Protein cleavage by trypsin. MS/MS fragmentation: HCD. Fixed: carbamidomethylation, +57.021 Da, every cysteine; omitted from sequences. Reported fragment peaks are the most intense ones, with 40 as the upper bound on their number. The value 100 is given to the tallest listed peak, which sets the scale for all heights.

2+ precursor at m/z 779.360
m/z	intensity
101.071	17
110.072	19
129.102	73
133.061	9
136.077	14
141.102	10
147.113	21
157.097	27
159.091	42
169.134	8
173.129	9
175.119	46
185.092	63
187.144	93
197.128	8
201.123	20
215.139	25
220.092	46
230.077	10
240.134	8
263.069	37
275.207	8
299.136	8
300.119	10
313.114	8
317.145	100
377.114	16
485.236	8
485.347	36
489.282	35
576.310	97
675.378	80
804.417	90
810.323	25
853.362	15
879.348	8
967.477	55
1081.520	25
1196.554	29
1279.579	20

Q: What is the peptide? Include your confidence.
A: TLM(+15.99)DNYEVSGGTVR
Confidence: strong, 90%
Lower-ranked matches: none close

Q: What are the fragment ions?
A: 175.12 [y1 +R] | 489.28 [y5] | 576.31 [y6 +S] | 675.38 [y7 +V] | 804.42 [y8 +E] | 967.48 [y9 +Y] | 1081.52 [y10 +N] | 1196.55 [y11 +D] | 215.14 [b2 +TL] | 197.13 [b2-H2O] | 187.14 [a2] | 173.13 [int. TV-CO] | 201.12 [int. TV] | 230.08 [int. DN] | 263.07 [int. M(+15.99)D] | 377.11 [int. M(+15.99)DN] | 136.08 [Y immonium]

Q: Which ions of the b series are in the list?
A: b2.

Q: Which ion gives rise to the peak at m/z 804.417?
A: m/z 804.417 is identified as y8, representing the last 8 residues (EVSGGTVR), charge 1+.

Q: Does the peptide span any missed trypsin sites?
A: No, none.